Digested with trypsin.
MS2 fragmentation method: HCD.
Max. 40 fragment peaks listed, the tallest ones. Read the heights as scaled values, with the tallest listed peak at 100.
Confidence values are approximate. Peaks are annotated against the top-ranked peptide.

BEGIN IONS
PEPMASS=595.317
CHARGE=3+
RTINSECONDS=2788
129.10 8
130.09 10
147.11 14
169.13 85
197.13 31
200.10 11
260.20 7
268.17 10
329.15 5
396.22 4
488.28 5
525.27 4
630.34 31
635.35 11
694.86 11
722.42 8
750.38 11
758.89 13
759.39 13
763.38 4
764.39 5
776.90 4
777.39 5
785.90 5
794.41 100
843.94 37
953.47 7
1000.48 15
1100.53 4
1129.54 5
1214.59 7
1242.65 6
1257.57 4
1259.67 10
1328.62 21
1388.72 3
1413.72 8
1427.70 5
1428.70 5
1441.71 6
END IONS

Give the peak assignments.
y1 = 147.11; y2 = 260.20; y5 = 488.28; y6 = 635.35; y7 = 764.39; y11 = 1259.67; y11++ = 630.34; y12 = 1388.72; y12++ = 694.86; y13++ = 758.89; y14++ = 794.41; y15++ = 843.94; b2 = 197.13; b3 = 268.17; b4 = 396.22; b5 = 525.27; y1-H2O = 129.10; y1-NH3 = 130.09; y11-NH3 = 1242.65; y13-NH3++ = 750.38; y14-NH3++ = 785.90; a2 = 169.13; internal AQ = 200.10; internal AQE = 329.15; y13++ iso1 = 759.39

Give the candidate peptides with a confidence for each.
PVAQEPERIEFGGNIK
Match confidence: 99%

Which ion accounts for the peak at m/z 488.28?
The ion at m/z 488.28 is y5, corresponding to the last 5 residues (GGNIK), charge 1+.

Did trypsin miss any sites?
The chain stayed uncut after R8, which makes 1.